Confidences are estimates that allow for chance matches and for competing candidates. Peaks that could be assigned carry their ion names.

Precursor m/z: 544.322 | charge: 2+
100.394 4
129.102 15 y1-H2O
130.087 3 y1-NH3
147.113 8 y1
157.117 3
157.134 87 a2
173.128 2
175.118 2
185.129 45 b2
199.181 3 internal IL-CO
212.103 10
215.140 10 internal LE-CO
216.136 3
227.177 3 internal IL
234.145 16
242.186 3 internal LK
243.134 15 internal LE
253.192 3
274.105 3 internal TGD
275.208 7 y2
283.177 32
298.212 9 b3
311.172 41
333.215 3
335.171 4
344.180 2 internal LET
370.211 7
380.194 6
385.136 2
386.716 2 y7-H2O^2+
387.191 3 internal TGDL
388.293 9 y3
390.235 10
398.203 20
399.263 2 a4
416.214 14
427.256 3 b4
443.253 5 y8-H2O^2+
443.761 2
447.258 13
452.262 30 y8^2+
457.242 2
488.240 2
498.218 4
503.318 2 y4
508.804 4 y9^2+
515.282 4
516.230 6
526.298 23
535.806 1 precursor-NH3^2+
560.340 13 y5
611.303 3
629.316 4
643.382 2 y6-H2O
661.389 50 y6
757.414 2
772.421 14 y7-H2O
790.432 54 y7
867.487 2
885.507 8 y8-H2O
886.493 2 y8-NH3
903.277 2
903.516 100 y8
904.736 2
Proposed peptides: {"AILETGDLKK": "99%"}
Modifications: none | Formula: C48H86N12O16 | Monoisotopic mass: 1086.6285 Da | Matched intensity: 67% | Cleavages seen: 9 of 9 | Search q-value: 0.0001 | Species: Methanococcus maripaludis | Neutral mass: 1086.629 Da | Order not shown by the fragments: none

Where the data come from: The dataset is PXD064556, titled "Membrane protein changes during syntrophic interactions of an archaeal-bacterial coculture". Species in the dataset: Nitratidesulfovibrio vulgaris str. Hildenborough and Methanococcus maripaludis S2. Conditions of this sample: treatment: monoculture; material: whole cells; medium: CCMA medium, anaerobic, 37 °C; time: stationary phase. The digestion used trypsin. These are HCD spectra acquired on Orbitrap Exploris 480.